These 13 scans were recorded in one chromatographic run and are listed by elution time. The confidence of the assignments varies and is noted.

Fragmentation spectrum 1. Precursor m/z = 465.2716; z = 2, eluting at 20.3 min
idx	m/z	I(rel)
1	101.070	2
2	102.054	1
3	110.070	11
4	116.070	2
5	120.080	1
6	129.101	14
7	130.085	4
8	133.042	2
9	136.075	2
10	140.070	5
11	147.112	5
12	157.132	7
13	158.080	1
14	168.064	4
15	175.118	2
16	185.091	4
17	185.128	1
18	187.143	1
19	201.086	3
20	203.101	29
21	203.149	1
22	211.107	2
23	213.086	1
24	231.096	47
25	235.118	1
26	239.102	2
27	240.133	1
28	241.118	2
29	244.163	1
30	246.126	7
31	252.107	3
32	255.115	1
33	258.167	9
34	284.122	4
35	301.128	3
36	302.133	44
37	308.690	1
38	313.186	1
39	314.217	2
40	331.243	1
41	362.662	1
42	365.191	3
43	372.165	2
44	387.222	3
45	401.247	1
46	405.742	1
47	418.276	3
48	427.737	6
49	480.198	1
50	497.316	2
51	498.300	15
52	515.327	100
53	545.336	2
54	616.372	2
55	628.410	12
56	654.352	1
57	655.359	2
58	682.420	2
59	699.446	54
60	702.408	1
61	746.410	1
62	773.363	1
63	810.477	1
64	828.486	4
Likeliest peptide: TEAIPSK(+28.03)R
Estimated confidence: more likely than not
Close rivals: TEAIPSKR(+28.03) [less likely]
Source protein: Tetratricopeptide TPR_2 repeat protein (Fjoh_2585, A5FGQ1)
Residues: 223-230
Fragment matches, taking the likeliest candidate:
E immonium	102.05
int(AI-CO)	157.13
y1	175.12
int(PS)	185.09
int(AI)	185.13
int(EA)	201.09
a2	203.10
b2-H2O	213.09
b2	231.10
int(SK(+28.03))	244.16
y4 2+	258.17
b3-H2O	284.12
b3	302.13
y2-NH3	314.22
y2	331.24
y3-NH3	401.25
y7-H2O 2+	405.74
y3	418.28
y4-H2O	497.32
y4-NH3	498.30
y4	515.33
y5	628.41
y6-NH3	682.42
y6	699.45
y7-H2O	810.48
y7	828.49

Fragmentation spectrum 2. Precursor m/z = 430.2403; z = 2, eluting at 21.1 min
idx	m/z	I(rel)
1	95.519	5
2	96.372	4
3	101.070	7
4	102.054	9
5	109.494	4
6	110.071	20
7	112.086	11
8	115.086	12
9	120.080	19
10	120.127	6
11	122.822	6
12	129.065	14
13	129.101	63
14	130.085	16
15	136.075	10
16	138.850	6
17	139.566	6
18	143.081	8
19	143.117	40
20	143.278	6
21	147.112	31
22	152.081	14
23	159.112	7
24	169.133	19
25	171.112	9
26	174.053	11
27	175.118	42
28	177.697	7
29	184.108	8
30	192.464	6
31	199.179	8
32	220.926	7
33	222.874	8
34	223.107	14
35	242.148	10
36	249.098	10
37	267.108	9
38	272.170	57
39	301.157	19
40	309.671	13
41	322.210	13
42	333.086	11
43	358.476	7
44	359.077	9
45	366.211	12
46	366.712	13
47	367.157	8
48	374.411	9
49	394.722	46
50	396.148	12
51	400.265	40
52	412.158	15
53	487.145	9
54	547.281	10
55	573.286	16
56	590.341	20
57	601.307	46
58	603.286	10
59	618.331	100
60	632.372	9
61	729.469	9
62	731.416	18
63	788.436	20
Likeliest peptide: AGIW(+31.99)KPR
Estimated confidence: highly likely
Close rivals: none
Bonds covered: 6 of 6
Source protein: chorismate mutase (Fjoh_0514, A5FML3)
Residues: 51-57
Fragment matches:
a2	101.07
R-NH3 immonium	112.09
b2	129.07
int(GI-CO)	143.12
int(GI)	171.11
y1	175.12
b3	242.15
y2	272.17
y4-NH3 2+	301.16
y4 2+	309.67
y5 2+	366.21
y6 2+	394.72
y3	400.27
y4-NH3	601.31
y4	618.33
y5	731.42
y6	788.44

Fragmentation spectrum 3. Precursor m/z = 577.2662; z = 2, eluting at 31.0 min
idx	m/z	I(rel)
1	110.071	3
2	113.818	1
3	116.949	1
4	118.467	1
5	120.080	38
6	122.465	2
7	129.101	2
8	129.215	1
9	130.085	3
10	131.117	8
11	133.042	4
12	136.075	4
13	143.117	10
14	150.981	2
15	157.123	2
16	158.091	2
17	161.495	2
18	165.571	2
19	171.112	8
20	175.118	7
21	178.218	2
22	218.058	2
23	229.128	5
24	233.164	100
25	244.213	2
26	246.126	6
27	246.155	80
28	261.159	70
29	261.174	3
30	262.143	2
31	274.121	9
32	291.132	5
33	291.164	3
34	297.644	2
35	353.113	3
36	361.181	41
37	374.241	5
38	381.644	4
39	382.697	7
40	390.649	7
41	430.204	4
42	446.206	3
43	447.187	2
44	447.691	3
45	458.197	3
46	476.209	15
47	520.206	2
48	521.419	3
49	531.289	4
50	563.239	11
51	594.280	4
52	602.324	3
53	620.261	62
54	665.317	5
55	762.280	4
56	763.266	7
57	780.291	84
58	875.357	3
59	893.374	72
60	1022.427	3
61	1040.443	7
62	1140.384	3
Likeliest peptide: LFLC(+57.02)GSN(+0.98)DAR
Estimated confidence: almost certain
Close rivals: none
Bonds covered: 9 of 9
Source protein: SprB (sprB, A1E5U5)
Residues: 101-110
Fragment matches:
F immonium	120.08
C(cam) immonium	133.04
y1-NH3	158.09
y1	175.12
int(C(+57.02)G)	218.06
y2-NH3	229.13
a2	233.16
int(LC(+57.02)-CO)	246.13
y2	246.16
b2	261.16
int(LC(+57.02))	274.12
y3	361.18
b3	374.24
y7-H2O 2+	381.64
y7 2+	390.65
y8 2+	447.19
y4-H2O	458.20
y4	476.21
y5	563.24
y6	620.26
y7-H2O	762.28
y7-NH3	763.27
y7	780.29
y8-H2O	875.36
y8	893.37
y9-H2O	1022.43
y9	1040.44

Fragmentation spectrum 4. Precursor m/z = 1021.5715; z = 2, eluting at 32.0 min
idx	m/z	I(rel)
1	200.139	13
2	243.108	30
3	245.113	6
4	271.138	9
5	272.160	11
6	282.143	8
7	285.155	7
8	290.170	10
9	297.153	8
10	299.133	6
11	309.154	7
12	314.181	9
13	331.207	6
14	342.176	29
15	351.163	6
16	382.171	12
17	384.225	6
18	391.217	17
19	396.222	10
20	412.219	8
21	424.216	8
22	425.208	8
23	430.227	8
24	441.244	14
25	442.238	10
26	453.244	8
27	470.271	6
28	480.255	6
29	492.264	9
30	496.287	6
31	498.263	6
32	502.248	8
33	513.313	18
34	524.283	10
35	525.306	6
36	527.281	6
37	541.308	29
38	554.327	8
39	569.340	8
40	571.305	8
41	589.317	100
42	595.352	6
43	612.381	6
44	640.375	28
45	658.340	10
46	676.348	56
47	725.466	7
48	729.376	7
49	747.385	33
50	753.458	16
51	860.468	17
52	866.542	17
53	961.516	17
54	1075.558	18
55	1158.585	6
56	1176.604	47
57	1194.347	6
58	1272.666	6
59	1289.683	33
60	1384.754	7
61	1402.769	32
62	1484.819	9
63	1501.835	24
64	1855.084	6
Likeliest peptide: AKGGQVVLLTNTLASPTTE(+14.02)K
Estimated confidence: highly likely
Close rivals: none
Bonds covered: 16 of 19
Source protein: 4Fe-4S ferredoxin, iron-sulfur binding domain protein (Fjoh_1635, A5FJF2)
Residues: 177-196
Fragment matches:
b2	200.14
int(GGQ)	243.11
int(TE(+14.02))	245.11
y2-H2O	272.16
int(GQV)	285.16
y2	290.17
b4-NH3	297.15
b4	314.18
int(GGQV)	342.18
int(GQVV)	384.23
y3	391.22
b5-NH3	425.21
int(LTNT)	430.23
b5	442.24
y4	492.26
a6	513.31
b6-NH3	524.28
b6	541.31
y5-H2O	571.31
y5	589.32
a7	612.38
b7	640.38
y6-H2O	658.34
y6	676.35
a8	725.47
y7-H2O	729.38
y7	747.39
b8	753.46
y8	860.47
b9	866.54
y9	961.52
y10	1075.56
y11-H2O	1158.59
y11	1176.60
y12-NH3	1272.67
y12	1289.68
y13-H2O	1384.75
y13	1402.77
y14-NH3	1484.82
y14	1501.84

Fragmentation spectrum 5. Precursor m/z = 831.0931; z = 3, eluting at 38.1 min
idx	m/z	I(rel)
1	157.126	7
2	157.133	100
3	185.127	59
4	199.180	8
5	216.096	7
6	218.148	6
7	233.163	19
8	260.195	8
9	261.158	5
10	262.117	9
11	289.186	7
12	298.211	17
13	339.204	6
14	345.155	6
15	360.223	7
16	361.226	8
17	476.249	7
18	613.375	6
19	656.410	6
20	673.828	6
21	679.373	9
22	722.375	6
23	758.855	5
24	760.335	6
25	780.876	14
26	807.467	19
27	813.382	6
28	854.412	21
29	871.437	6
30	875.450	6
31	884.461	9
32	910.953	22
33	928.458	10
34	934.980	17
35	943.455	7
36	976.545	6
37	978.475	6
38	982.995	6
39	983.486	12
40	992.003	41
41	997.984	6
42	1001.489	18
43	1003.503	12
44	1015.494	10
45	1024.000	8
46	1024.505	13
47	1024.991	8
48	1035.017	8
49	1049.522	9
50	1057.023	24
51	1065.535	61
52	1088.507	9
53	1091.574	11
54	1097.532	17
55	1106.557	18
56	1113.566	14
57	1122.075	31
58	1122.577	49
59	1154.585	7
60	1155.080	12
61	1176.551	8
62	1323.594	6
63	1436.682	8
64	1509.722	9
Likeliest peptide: AIIFNTLQM(+15.99)YRW(+15.99)DRLDYLK
Estimated confidence: less likely
Close rivals: none
Fragment matches:
a2	157.13
b2	185.13
y2	260.20
b3	298.21
int(IFNT)	476.25
y10 2+	722.38
y6	807.47
y15-CH4SO 2+	992.00
y15-NH3 2+	1015.49
y15 2+	1024.00
y15 2+ M+1	1024.51
b16 2+	1035.02
y16-CH4SO 2+	1065.54
y16 2+	1097.53
y8-H2O	1106.56

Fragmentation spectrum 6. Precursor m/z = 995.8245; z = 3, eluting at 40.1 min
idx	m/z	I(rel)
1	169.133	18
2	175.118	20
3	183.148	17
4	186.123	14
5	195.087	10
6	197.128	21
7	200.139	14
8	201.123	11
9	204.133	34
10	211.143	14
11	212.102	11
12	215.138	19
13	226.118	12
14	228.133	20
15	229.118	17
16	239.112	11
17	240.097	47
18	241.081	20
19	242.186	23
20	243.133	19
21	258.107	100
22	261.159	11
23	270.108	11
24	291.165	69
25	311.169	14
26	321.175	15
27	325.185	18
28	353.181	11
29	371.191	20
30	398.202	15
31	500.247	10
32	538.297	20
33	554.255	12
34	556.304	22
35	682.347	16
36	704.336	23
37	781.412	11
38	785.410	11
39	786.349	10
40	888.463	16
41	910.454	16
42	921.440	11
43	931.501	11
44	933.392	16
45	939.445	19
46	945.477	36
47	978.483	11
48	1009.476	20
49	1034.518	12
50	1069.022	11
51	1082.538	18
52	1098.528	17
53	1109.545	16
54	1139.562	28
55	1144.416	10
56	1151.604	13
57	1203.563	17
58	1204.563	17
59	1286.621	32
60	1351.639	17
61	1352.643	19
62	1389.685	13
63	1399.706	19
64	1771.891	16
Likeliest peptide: EQIKGPN(+0.98)GNLVEIEIFGHGALC(+57.02)M(+15.99)AVSGK
Estimated confidence: highly likely
Close rivals: none
Bonds covered: 10 of 27
Source protein: Predicted collagenase (Porphyromonas type) MEROPS family U32 (Fjoh_0903, A5FLH8)
Residues: 160-187
Fragment matches:
y2-H2O	186.12
y2	204.13
b2-H2O	240.10
b2-NH3	241.08
b2	258.11
int(GPN(+0.98))	270.11
y3	291.17
b3-H2O	353.18
b3	371.19
int(KGPN(+0.98))	398.20
b5-H2O	538.30
b5	556.30
y7-CH4SO	704.34
b9-H2O	921.44
b9	939.45
y10-CH4SO	945.48
y10	1009.48
b10-H2O	1034.52
y11-CH4SO	1082.54
y21 2+	1109.55
y12-CH4SO	1139.56
b11	1151.60
y12	1203.56
y12 M+1	1204.56
y13-CH4SO	1286.62
y14-CH4SO	1399.71

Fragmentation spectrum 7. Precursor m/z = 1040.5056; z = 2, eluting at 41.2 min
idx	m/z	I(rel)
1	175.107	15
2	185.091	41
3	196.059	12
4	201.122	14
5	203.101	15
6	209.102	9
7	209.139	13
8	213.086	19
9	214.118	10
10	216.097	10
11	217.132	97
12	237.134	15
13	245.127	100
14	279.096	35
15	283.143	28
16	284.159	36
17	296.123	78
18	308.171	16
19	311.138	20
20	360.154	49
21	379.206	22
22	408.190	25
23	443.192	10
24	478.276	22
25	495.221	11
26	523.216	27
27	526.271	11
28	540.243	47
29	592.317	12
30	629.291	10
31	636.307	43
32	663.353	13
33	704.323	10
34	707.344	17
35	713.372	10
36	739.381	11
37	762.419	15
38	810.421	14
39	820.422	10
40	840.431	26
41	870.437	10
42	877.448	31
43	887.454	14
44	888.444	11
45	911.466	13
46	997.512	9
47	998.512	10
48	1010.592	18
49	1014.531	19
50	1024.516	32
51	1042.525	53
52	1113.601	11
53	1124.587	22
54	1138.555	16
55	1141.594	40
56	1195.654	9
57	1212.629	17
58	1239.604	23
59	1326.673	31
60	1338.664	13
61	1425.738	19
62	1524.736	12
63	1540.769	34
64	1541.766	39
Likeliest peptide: TTVTNFGLAHVANVDPFYN
Estimated confidence: almost certain
Close rivals: none
Bonds covered: 9 of 18
Source protein: Uncharacterized protein (Fjoh_3442, A5FEB7)
Residues: 172-190
Cleavage: one end was not made by the enzyme
Fragment matches:
a2	175.11
b2-H2O	185.09
int(TV)	201.12
b2	203.10
int(AH)	209.10
int(HV-CO)	209.14
int(DP)	213.09
int(NV)	214.12
int(TN)	216.10
int(PF-CO)	217.13
int(HV)	237.13
int(PF)	245.13
y2-NH3	279.10
int(FY-CO)	283.14
b3-H2O	284.16
y2	296.12
int(AHV)	308.17
int(FY)	311.14
int(DPF)	360.15
int(GLAH)	379.21
int(PFY)	408.19
y3	443.19
y4-NH3	523.22
y4	540.24
b7-NH3	704.32
b14 2+	713.37
b9-H2O	887.45
b9-NH3	888.44
a10	1014.53
b10-H2O	1024.52
b10	1042.53
a11	1113.60
b11	1141.59
b12	1212.63
b13	1326.67
b14	1425.74
b15	1540.77
b15 M+1	1541.77

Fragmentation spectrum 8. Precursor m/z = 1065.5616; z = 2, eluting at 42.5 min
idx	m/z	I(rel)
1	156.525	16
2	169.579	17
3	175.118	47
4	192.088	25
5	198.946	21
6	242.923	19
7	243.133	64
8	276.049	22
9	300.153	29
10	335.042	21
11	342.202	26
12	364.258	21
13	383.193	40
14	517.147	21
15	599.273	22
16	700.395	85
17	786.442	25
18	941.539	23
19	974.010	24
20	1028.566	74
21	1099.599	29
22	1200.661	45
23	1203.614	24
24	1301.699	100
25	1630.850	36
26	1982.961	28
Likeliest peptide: unassigned

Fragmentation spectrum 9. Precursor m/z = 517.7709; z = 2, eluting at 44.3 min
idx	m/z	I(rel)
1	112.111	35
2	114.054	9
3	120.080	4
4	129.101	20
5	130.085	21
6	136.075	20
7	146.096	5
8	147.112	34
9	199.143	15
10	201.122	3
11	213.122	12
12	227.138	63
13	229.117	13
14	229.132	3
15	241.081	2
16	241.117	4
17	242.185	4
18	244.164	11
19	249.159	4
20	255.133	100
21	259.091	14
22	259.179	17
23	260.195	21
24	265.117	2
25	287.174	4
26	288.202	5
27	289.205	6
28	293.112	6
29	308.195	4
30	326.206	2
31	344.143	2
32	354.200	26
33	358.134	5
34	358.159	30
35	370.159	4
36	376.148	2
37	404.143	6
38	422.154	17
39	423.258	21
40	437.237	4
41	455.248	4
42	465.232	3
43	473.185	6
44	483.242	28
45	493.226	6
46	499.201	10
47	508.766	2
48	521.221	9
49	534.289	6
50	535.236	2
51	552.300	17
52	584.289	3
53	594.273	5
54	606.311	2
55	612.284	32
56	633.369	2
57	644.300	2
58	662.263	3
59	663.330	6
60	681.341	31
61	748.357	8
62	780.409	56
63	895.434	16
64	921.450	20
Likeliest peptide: (+26.02)-IDVEEYLK
Estimated confidence: highly likely
Close rivals: none
Bonds covered: 7 of 7
Source protein: Cytochrome c, class I (Fjoh_2538, A5FGW1)
Residues: 169-176
Fragment matches:
a1	112.11
y1-H2O	129.10
y1-NH3	130.09
Y immonium	136.08
y1	147.11
int(VE-CO)	201.12
a2	227.14
int(VE)	229.12
int(EE-H2O)	241.08
y2-H2O	242.19
b2	255.13
int(EE)	259.09
y2	260.20
int(EY-CO)	265.12
int(EY)	293.11
a3	326.21
int(DVE)	344.14
b3	354.20
int(VEE)	358.16
int(EEY-H2O)	404.14
int(EEY)	422.15
y3	423.26
a4	455.25
b4-H2O	465.23
int(DVEE)	473.19
b4	483.24
prec-H2O 2+	508.77
int(VEEY)	521.22
y4-H2O	534.29
int(EEYL)	535.24
y4	552.30
a5	584.29
b5-H2O	594.27
b5	612.28
y5-H2O	663.33
y5	681.34
y6	780.41
y7	895.43

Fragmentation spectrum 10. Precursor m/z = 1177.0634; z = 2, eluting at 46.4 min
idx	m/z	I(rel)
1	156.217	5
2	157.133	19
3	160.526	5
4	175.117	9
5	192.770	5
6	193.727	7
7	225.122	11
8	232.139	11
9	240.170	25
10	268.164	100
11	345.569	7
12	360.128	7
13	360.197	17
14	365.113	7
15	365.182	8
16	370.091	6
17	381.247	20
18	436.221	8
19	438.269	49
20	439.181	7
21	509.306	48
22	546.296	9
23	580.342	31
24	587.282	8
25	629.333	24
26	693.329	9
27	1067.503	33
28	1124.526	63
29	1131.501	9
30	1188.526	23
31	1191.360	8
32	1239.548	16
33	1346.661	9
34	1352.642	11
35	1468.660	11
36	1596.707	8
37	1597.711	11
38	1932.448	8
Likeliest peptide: (+26.02)-IQIGAAIEDLDGPPEDM(+15.99)SVQGR
Estimated confidence: highly likely
Close rivals: none
Bonds covered: 12 of 21
Source protein: Cell shape-determining protein MreB (mreB, A5FJX8)
Residues: 209-230
Fragment matches:
y1	175.12
y2	232.14
a2	240.17
b2	268.16
y3	360.20
b3	381.25
b4	438.27
int(PPED)	439.18
b5	509.31
y5	546.30
b6	580.34
y6-CH4SO	629.33
y6	693.33
y10-CH4SO	1067.50
y11-CH4SO	1124.53
y10	1131.50
y11	1188.53
y12-CH4SO	1239.55
y13-CH4SO	1352.64
y15-CH4SO	1596.71
y15-CH4SO M+1	1597.71

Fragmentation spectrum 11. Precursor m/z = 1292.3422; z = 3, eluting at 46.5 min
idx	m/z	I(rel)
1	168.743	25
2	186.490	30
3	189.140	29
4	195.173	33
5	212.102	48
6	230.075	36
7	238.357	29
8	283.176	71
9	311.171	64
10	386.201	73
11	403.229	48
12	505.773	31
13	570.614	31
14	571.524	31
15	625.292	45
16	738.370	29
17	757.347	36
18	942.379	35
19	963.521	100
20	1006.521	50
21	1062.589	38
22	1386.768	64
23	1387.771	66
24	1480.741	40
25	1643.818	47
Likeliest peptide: SAGVAVQQAADVTLENPVLPGGVGQEPQVVGTAFALAANK with an M+1 precursor
Estimated confidence: about even
Close rivals: SAGVAVQQAADVTLENPVLPGGVGQ(+0.98)EPQVVGTAFALAANK [less likely]
Fragment matches, taking the likeliest candidate:
int(PGG)	212.10
int(NPV)	311.17
b5	386.20
y4	403.23
y10	963.52
y11	1062.59
y14	1386.77
y14 M+1	1387.77

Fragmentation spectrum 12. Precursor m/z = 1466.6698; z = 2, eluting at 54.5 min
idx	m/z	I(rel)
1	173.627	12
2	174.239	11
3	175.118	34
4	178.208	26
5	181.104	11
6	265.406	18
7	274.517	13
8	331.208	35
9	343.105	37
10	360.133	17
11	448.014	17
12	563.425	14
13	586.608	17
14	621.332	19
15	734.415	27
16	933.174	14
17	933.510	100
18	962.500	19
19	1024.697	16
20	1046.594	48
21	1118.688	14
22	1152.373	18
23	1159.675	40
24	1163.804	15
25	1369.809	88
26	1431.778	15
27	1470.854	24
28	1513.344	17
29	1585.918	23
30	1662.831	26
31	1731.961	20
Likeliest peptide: QAC(+57.02)YDAM(+15.99)N(+0.98)DDFNTPILIAQLFEAVR
Estimated confidence: more likely than not
Close rivals: QAC(+57.02)YDAM(+15.99)NDDFN(+0.98)TPILIAQLFEAVR [less likely]
Fragment matches, taking the likeliest candidate:
y1	175.12
b3-NH3	343.11
b3	360.13
y5	621.33
y6	734.42
y8	933.51
y9	1046.59
y10	1159.68
y12	1369.81
y13	1470.85
y15	1731.96

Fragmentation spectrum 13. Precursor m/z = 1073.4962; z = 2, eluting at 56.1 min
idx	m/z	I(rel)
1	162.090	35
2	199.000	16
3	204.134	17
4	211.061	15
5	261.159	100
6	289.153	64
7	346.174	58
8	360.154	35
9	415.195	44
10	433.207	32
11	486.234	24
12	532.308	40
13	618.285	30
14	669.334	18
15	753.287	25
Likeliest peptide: (+26.02)-VYGSANPFDFMDMISLQGK
Estimated confidence: about even
Close rivals: none
Fragment matches:
y2	204.13
a2	261.16
b2	289.15
b3	346.17
int(PFD)	360.15
b4-H2O	415.20
b4	433.21
b5-H2O	486.23
y5	532.31
b6	618.29
int(PFDFMD)	753.29

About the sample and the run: Sample from Flavobacterium johnsoniae UW101. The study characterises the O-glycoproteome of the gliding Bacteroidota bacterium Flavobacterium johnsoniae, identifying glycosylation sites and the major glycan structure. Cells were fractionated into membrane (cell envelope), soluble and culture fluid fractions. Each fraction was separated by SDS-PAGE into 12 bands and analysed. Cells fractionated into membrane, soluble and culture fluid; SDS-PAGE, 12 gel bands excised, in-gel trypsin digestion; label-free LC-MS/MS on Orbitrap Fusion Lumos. The proteins had been digested by trypsin. The instrument was Orbitrap Fusion Lumos.